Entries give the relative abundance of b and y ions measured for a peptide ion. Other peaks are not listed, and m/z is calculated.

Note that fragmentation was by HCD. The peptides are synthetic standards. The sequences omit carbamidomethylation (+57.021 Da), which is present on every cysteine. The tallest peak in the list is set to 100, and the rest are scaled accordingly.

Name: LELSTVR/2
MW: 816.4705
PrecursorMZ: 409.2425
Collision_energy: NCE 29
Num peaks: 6
175.119 27 y1
243.134 47 b2
375.235 4 y3
462.267 34 y4
575.351 100 y5
704.394 33 y6

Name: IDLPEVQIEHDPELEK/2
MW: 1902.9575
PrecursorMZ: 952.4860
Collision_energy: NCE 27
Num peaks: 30
147.113 6 y1
229.118 10 b2
276.155 9 y2
342.202 7 b3
389.239 6 y3
439.255 5 b4
555.277 2 y9++
568.298 7 b5
615.335 55 y5
667.366 8 b6
668.841 7 y11++
730.362 8 y6
781.888 100 y13++
795.425 6 b7
838.430 52 y14++
867.421 10 y7
895.944 8 y15++
908.509 3 b8
996.463 16 y8
1037.551 2 b9
1109.547 18 y9
1174.610 3 b10
1237.606 17 y10
1289.637 24 b11
1336.674 8 y11
1465.717 4 y12
1515.733 3 b13
1562.770 17 y13
1628.817 3 b14
1757.859 2 b15

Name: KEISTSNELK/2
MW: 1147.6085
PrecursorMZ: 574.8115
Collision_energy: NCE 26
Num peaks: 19
147.113 22 y1
258.145 12 b2
260.197 36 y2
371.229 27 b3
389.239 2 y3
445.217 5 b8++
446.243 1 y8++
458.261 6 b4
503.282 3 y4
559.309 5 b5
590.314 12 y5
646.341 3 b6
691.362 15 y6
760.384 5 b7
778.394 64 y7
889.426 43 b8
891.478 100 y8
1002.510 29 b9
1020.521 90 y9

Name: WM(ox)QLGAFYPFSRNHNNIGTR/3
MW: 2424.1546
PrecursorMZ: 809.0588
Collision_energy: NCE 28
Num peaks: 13
175.119 6 y1
334.122 26 b2
462.181 13 b3
575.265 6 b4
703.323 4 b6
706.861 23 y12++
788.392 24 y13++
861.927 27 y14++
897.445 14 y15++
925.956 100 y16++
982.498 49 y17++
1046.527 86 y18++
1120.045 13 y19++

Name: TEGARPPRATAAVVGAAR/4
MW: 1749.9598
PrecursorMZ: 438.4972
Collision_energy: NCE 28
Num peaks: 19
159.100 2 y3++
175.119 11 y1
187.611 2 y4++
231.098 6 b2
237.145 5 y5++
246.156 7 y2
317.193 9 y3
374.215 100 y4
426.902 3 b13+++
473.283 32 y5
507.630 54 y16+++
515.257 3 b5
550.645 31 y17+++
554.797 8 b11++
590.315 87 b12++
618.862 4 y13++
639.849 86 b13++
689.383 3 b14++
717.894 2 b15++

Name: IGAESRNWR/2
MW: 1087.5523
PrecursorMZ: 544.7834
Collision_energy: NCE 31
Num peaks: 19
171.113 35 b2
175.119 56 y1
242.150 14 b3
359.691 100 y5++
361.198 11 y2
371.193 7 b4
424.212 3 y6++
457.728 2 b8++
458.225 10 b5
459.731 10 y7++
475.241 17 y3
488.241 26 y8++
614.326 17 b6
631.342 3 y4
718.374 3 y5
728.369 12 b7
914.448 27 b8
918.454 2 y7
975.476 2 y8

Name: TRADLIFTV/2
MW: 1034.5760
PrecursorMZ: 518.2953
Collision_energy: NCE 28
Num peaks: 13
118.086 13 y1
219.134 56 y2
258.156 1 b2
279.156 1 b5++
335.698 2 b6++
366.202 6 y3
409.232 2 b7++
444.220 8 b4
459.756 8 b8++
557.304 28 b5
670.388 100 b6
817.457 94 b7
918.504 16 b8

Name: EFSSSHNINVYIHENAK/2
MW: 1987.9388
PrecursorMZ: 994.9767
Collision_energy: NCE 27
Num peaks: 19
332.193 47 y3
461.235 45 y4
598.294 100 y5
675.273 31 b6
711.378 29 y6
726.373 38 y12++
769.889 35 y13++
789.316 67 b7
813.405 42 y14++
856.921 56 y15++
874.442 75 y7
886.405 58 b15++
902.400 31 b8
921.924 48 b16++
1087.553 60 y9
1115.512 64 b10
1278.575 42 b11
1314.680 70 y11
1391.659 48 b12

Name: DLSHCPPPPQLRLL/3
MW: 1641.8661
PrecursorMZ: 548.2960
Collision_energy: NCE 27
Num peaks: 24
132.102 14 y1
229.118 7 b2
245.186 3 y2
307.124 3 b5++
355.650 27 b6++
370.245 4 y6++
401.287 2 y3
404.176 59 b7++
418.771 13 y7++
452.703 14 b8++
453.209 9 b4
467.298 7 y8++
501.229 2 b9++
514.371 10 y4
515.824 3 y9++
613.240 20 b5
642.430 13 y5
710.293 33 b6
739.482 100 y6
756.393 2 b13++
807.345 5 b7
836.535 29 y7
904.398 2 b8
933.588 2 y8

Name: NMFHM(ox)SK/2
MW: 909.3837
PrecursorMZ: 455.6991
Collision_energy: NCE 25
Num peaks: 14
147.113 4 y1
234.145 5 y2
246.091 35 b2
259.623 3 y4++
333.157 13 y5++
381.180 14 y3
393.159 14 b3
398.678 36 y6++
518.239 45 y4
530.218 4 b4
665.308 100 y5
677.253 3 b5
764.285 2 b6
796.348 7 y6

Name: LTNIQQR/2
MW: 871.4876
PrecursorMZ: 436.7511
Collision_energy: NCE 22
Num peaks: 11
175.119 21 y1
215.139 50 b2
303.178 16 y2
329.182 13 b3
329.685 13 y5++
380.209 21 y6++
431.236 40 y3
442.266 6 b4
544.320 24 y4
658.363 100 y5
759.411 31 y6